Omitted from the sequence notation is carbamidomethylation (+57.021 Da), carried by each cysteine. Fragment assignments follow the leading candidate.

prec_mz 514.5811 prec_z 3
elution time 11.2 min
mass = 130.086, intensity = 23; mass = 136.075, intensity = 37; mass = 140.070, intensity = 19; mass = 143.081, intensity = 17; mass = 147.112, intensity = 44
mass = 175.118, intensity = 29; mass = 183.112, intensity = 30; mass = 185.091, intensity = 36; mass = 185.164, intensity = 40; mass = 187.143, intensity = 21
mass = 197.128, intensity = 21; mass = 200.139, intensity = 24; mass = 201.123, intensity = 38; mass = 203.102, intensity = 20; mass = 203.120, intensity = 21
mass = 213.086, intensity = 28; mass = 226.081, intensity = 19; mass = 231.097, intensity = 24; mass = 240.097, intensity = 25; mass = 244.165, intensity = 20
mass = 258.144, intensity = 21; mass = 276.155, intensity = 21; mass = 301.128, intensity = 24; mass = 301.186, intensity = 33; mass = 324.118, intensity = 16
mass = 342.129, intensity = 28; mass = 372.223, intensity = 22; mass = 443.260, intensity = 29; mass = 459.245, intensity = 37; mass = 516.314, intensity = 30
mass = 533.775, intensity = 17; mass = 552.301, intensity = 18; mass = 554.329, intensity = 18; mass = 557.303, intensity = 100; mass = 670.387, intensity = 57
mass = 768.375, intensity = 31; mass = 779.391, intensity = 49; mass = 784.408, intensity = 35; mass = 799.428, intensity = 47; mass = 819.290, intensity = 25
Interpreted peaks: 175.12 [y1], 459.25 [y3], 201.12 [a2]
Hits:
1) EVTHAAM[Oxidation]NNVHFR (tentative)
Neutral mass: 1540.721 Da

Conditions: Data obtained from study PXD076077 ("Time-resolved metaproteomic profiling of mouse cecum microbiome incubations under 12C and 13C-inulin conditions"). For digestion, trypsin was used. Acquisition details: instrument Orbitrap Fusion, fragmentation HCD.